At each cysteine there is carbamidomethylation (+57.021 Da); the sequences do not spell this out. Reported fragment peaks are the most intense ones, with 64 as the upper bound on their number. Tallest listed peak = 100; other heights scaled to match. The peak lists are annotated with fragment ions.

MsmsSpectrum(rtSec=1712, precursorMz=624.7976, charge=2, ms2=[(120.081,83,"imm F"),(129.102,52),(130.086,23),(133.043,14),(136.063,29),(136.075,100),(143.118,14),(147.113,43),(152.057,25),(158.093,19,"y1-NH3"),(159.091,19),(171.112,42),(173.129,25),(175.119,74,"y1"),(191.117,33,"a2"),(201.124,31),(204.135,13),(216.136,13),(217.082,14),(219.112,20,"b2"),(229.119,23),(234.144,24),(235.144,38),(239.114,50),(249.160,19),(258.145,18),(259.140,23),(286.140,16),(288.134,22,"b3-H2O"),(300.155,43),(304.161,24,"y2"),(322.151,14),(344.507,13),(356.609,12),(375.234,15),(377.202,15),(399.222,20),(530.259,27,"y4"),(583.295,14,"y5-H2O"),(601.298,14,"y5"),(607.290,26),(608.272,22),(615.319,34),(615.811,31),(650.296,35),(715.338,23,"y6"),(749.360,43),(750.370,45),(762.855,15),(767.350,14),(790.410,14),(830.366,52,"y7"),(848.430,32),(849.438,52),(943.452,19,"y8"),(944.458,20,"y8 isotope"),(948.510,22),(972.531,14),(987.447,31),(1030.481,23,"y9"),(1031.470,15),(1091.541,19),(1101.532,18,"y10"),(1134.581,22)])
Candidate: FASIDNAPEER [high]
Calculated mass: 1247.5782 Da
Mass error: +1.9 ppm
Share of listed intensity explained: 27%
Peptide ends: one end was not made by the enzyme
Residues whose order the peaks leave open: P8-E9

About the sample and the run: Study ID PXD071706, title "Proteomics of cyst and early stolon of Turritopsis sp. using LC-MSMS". Conditions of this sample: organism: Turritopsis sp; material: early stolon; treatment: mechanical injury. Enzyme: trypsin. Precursors were fragmented using HCD; instrument: LTQ Orbitrap.